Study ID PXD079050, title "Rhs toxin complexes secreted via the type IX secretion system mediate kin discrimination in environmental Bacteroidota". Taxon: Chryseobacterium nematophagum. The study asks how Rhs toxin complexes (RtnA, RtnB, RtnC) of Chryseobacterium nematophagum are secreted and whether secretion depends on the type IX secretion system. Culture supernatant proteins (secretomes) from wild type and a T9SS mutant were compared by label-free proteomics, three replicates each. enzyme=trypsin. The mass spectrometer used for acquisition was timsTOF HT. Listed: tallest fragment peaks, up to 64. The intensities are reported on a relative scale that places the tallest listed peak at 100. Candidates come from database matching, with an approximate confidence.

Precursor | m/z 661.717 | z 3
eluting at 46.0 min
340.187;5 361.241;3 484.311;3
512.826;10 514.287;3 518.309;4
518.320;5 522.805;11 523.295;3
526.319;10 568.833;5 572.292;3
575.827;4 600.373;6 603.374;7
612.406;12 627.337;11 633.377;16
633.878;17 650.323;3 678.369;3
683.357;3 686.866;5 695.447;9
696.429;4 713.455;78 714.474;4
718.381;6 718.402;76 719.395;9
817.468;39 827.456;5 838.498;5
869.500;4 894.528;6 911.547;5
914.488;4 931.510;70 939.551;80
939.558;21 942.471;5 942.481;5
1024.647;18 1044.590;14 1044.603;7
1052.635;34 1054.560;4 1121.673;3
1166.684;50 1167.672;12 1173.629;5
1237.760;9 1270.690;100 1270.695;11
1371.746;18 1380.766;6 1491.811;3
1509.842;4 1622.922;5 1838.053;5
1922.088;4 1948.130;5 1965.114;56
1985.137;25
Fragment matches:
361.241 → y3 +LTK
603.374 → y5 +EI
718.402 → y6 +D
817.468 → y7 +V
931.510 → y8 +N
1044.590 → y9 +I
522.805 → y9^2+
1173.629 → y10 +E
1270.690 → y11 +P
1371.746 → y12 +T
612.406 → b5
713.455 → b6 +T
939.551 → b8 +PE
1052.635 → b9 +I
1166.684 → b10 +N
633.377 → b11^2+ +V
1380.766 → b12 +D
1509.842 → b13 +E
1622.922 → b14 +I
914.488 → y8-17
514.287 → y9-17^2+
627.337 → y11-17^2+
695.447 → b6-18
696.429 → b6-17
518.309 → b9-17^2+
1491.811 → b13-18
1024.647 → a9
340.187 → internal PEI
484.311 → internal KIEL
633.878 → b11^2+ iso1
Best candidate: KKIELTPEINVDEILTK
ID confidence: firm
Calculated monoisotopic mass: 1982.1300 Da
Bond coverage: 10 of 16
Precursor neutral mass: 1982.129 Da